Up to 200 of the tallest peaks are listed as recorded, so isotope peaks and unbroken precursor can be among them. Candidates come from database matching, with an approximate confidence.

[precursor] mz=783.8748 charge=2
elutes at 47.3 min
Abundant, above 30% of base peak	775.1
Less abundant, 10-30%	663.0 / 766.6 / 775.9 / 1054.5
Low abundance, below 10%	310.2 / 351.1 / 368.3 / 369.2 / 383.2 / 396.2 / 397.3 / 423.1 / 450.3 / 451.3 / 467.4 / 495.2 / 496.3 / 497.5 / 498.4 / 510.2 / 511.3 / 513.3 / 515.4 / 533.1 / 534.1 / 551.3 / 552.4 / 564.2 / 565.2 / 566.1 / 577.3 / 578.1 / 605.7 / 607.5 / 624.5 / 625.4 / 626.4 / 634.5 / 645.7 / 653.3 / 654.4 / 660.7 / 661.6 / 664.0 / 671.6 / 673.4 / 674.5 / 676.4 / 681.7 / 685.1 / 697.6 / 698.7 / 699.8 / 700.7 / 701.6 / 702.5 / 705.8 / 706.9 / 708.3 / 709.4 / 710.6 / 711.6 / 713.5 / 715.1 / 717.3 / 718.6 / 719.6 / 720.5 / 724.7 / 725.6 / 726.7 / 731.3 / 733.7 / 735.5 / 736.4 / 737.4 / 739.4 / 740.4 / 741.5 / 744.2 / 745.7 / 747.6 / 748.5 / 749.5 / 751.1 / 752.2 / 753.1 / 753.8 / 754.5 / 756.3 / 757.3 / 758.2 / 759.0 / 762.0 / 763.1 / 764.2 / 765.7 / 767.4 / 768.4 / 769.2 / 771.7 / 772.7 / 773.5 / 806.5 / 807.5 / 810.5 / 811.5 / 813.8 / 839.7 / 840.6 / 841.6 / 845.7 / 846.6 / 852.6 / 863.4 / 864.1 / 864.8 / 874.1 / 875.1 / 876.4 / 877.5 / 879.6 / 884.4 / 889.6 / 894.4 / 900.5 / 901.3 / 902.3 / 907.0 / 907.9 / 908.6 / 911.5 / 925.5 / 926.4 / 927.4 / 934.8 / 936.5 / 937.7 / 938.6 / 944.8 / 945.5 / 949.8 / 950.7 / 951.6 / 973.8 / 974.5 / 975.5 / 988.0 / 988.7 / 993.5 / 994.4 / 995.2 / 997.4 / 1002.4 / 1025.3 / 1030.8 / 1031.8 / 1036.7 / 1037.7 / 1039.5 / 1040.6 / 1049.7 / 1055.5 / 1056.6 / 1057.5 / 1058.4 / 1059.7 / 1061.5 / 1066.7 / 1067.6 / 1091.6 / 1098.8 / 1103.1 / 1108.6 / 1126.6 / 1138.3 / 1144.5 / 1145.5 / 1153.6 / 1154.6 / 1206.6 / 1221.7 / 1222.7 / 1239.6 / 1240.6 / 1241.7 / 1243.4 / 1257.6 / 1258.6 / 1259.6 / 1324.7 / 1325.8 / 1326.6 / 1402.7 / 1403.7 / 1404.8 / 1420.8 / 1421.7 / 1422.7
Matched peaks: parent-H2O++ (775.1) | y11++ (663.0) | y8 (1054.5) | y8 iso1 (1055.5) | y7 (925.5) | y12++ (719.6) | y6 (810.5) | b5-H2O (495.2) | y4 (510.2) | b11-H2O (1239.6) | y9 (1153.6) | b11 (1257.6) | y5 (673.4) | y2 (310.2) | y11 (1324.7) | b7 (757.3) | y9 iso1 (1154.6) | y6 iso1 (811.5) | y7 iso1 (926.4) | y10++ (634.5) | b10-H2O (1126.6) | b11 iso1 (1258.6) | y5 iso1 (674.5) | y4 iso1 (511.3) | y11 iso1 (1325.8)
Peptide: ELGNVEDHYSIYK
Estimated probability: 99%
Mods: none
Elemental formula: C70H103N17O24
Precursor error: -0.7 ppm
Intensity explained: 45%
Cleavages seen: 10 of 12
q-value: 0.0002
From protein: M18 family aminopeptidase (CD630_03290, Q18D72)
Taxon: Clostridioides difficile
Measured neutral mass: 1565.735 Da
Residues the ladder does not order: S10-I11, Y12-K13

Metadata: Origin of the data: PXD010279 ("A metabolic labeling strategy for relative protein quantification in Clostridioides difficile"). This one is from Clostridioides difficile 630. Digestion protease: trypsin. Note that the data were acquired on LTQ Orbitrap Velos with CID fragmentation. Fragment masses are of low resolution, good to about 0.5 m/z.